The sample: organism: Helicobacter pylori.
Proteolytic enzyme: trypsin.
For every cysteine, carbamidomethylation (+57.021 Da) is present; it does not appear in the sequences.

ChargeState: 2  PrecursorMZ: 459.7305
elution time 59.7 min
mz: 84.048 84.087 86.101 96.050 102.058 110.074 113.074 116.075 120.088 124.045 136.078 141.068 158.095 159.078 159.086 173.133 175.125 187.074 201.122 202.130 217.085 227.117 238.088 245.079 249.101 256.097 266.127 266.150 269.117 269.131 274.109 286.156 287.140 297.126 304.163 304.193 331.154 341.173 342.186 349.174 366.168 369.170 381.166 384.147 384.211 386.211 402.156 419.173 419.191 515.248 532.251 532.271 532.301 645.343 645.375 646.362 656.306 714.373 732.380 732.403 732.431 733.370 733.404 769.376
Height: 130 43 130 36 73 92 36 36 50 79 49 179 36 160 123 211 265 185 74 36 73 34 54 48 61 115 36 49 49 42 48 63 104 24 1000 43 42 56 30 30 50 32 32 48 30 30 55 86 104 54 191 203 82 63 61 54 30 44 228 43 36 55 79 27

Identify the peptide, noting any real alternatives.
GESLLDER [98%]

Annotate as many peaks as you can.
158.095 is y(1)-NH3+, 159.078 is a(2)+, 187.074 is b(2)+, 217.085 is int(ES), 245.079 is int(DE), 256.097 is b(3)-H2O+, 274.109 is b(3)+, 286.156 is y(2)-H2O+, 287.140 is y(2)-NH3+, 304.163 is y(2)+, 369.170 is b(4)-H2O+, 402.156 is y(3)-NH3+, 419.191 is y(3)+, 515.248 is y(4)-NH3+, 532.271 is y(4)+, 714.373 is y(6)-H2O+, 732.380 is y(6)+